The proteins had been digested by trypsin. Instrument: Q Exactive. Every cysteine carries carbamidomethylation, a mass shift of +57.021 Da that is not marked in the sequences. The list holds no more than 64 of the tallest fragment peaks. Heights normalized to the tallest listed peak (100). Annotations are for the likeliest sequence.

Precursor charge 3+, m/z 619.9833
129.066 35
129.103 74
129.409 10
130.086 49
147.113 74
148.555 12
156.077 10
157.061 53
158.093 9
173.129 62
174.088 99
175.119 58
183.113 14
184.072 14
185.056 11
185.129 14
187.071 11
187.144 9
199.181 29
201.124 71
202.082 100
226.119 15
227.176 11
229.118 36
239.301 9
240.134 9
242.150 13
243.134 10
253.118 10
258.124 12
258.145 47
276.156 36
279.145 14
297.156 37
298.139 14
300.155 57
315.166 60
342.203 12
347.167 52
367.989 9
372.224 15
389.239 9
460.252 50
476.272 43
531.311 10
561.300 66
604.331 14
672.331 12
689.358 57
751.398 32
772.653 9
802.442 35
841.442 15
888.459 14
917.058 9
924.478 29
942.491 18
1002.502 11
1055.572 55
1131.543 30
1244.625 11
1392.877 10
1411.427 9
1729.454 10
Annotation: 202.082 b2 | 174.088 a2 | 147.113 y1 | 129.103 y1-H2O | 315.166 b3 | 300.155 int. LDA | 130.086 y1-NH3 | 258.145 y2-H2O | 476.272 y4 | 297.156 b3-H2O | 276.156 y2 | 751.398 y6 | 1131.543 y9 | 298.139 b3-NH3 | 888.459 y7 | 604.331 y5 | 184.072 b2-H2O | 342.203 int. LLD | 1002.502 y8 | 185.056 b2-NH3 | 1244.625 y10 | 389.239 y3
Peptide candidates:
1. NSLLDALENHFQSLEK [0.99]
Modified residues: none
Chemical formula: C81H128N22O28
Theoretical neutral mass: 1856.9268 Da
Explained intensity: 46%
Precursor neutral mass: 1856.928 Da